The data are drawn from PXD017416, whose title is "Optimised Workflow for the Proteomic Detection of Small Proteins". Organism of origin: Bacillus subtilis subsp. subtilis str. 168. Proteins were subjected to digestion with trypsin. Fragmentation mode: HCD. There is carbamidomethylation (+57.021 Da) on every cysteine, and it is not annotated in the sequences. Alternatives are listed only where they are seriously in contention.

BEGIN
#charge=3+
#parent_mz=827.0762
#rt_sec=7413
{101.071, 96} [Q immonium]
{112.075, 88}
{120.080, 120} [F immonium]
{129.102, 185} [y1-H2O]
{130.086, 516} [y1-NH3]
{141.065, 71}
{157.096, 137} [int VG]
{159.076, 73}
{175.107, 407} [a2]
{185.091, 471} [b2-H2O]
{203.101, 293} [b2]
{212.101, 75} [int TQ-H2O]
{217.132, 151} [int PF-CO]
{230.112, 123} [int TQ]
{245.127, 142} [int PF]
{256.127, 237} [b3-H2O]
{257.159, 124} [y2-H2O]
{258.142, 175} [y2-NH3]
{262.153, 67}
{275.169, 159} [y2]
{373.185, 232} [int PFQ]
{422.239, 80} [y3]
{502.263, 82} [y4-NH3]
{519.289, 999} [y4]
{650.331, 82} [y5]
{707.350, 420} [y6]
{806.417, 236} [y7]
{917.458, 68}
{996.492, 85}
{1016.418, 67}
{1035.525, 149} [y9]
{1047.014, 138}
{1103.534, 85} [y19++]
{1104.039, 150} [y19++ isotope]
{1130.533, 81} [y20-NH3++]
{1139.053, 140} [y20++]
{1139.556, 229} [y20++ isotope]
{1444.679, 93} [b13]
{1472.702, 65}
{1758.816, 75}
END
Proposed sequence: TTANTDEEARELLTQVGMPFQK
Posterior probability: 0.90
Formula: C105H171N29O38S
Intensity explained: 89%
Measured neutral mass: 2478.207 Da
Termini: one end was not made by the enzyme
Order not shown by the fragments: N4-L13, T14-Q15, Q21-K22